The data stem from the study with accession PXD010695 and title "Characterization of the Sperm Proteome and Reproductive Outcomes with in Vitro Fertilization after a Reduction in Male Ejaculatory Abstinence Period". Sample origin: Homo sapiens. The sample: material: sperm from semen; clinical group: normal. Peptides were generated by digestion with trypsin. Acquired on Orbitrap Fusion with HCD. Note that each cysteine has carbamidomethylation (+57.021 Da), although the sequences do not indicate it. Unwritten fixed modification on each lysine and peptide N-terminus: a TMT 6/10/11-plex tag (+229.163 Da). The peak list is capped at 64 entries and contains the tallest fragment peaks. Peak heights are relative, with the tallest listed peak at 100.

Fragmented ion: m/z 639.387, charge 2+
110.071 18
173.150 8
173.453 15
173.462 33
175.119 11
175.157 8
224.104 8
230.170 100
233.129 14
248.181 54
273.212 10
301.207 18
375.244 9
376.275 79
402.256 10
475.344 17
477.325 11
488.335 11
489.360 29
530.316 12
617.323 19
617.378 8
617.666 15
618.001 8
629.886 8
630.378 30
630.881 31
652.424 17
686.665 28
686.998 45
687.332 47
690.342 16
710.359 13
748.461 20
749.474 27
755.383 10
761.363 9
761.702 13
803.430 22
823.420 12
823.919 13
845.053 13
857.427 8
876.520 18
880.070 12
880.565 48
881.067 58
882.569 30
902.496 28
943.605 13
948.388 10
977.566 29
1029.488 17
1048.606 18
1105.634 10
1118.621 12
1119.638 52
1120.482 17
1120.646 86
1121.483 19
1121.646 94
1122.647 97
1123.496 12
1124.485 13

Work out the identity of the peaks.
230.170 intact tag
273.212 a1
301.207 b1
376.275 y1
402.256 b2
475.344 y2
530.316 b3
630.378 parent-18^2
630.881 parent-17^2
690.342 b4
748.461 y4
803.430 b5
876.520 y5
902.496 b6
977.566 y6

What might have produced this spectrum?
* ATQCLVK (confidence 99%)

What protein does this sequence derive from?
WD repeat-containing protein 62 (WDR62, O43379), residues 1116 to 1122.